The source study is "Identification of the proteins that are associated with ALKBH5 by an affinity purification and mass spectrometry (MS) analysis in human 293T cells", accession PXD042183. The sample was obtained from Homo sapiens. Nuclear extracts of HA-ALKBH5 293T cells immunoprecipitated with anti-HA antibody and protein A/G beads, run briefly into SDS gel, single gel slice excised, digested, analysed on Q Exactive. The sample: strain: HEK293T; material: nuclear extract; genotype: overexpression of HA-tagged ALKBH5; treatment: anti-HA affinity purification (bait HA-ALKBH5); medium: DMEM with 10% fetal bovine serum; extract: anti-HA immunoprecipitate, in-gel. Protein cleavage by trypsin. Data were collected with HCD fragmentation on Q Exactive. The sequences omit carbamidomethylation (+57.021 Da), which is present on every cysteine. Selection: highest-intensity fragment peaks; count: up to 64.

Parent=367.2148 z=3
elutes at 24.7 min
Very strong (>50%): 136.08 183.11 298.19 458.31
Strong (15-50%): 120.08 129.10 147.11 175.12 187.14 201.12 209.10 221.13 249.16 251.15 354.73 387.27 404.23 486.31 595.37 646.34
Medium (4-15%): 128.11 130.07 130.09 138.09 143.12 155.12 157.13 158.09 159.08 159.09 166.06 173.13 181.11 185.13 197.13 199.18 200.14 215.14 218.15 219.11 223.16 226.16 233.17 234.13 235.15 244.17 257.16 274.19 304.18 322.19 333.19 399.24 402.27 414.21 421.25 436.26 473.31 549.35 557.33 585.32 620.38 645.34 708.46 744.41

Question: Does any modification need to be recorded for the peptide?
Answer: No modifications to list.

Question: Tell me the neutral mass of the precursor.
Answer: 1098.623 Da, obtained as 3 × (m/z − 1.00728).

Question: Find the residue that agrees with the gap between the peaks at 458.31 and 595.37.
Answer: The gap is 137.06, which matches histidine (H), residue mass 137.06.

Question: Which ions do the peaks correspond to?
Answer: y1 (175.12) | y2 (274.19) | y3 (387.27) | y4 (458.31) | y5 (595.37) | y5(2+) (298.19) | y6 (708.46) | y6(2+) (354.73) | y7(2+) (436.26) | y1-NH3 (158.09) | y2-NH3 (257.16) | a2 (201.12) | int(AI-CO) (157.13) | int(HA-CO) (181.11) | int(AI) (185.13) | int(HA) (209.10) | int(LH-CO) (223.16) | int(LH) (251.15) | int(LHA) (322.19) | int(YLH) (414.21) | int(HAIV) (421.25) | Imm-Y (136.08)

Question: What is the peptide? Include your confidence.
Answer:
1) EVYLHAIVR (0.99)

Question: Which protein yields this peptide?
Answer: Valine--tRNA ligase (VARS1, P26640), residues 848 to 856.